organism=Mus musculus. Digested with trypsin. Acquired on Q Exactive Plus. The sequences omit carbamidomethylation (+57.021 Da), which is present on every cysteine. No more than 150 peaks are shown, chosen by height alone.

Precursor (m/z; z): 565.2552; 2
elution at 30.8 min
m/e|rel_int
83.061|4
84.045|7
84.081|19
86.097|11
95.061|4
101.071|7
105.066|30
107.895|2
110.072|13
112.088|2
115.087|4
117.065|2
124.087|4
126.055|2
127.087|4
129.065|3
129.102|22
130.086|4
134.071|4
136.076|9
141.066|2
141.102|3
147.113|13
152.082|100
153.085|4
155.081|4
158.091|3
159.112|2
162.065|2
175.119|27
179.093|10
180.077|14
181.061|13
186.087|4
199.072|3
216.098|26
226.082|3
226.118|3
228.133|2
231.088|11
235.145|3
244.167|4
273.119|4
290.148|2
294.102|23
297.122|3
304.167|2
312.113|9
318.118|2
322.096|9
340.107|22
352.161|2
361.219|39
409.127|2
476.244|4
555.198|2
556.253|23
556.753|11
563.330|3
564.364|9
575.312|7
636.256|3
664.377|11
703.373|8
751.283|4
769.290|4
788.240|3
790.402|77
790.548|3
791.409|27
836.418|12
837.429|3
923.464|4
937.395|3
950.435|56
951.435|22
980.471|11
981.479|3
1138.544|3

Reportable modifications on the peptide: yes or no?
Yes. Modification entry: acetylation on the N-terminus.

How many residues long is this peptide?
Peptide length = 9 residues.

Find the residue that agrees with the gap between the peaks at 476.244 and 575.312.
Between the peaks lies a gap of 99.068, matching valine (V), for which the residue mass is 99.068.

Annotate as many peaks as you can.
y1 +R 175.12; y3 +SV 361.22; y4 +D 476.24; y5 +V 575.31; y6 +Q 703.37; y7 +S 790.40; y8 +C 950.44; b1 +(ac)-H 180.08; b2 +C 340.11; b4 +SQ 555.20; b6 +VD 769.29; y1-17 158.09; b2-18 322.10; b3-18 409.13; b5-18 636.26; b6-18 751.28; b8-18 937.40; a1 152.08; a2 312.11; precursor-18(2+) 556.25; int SQ 216.10; int QV 228.13; imm(Q-17) 84.05; imm(Q) 101.07; imm(H) 110.07; imm(R-17) 112.09; a1 isotope 153.09; precursor-18(2+) isotope 556.75; y7 isotope 791.41; y8 isotope 951.44

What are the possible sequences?
1. (ac)-HCSQVDSVR [probable]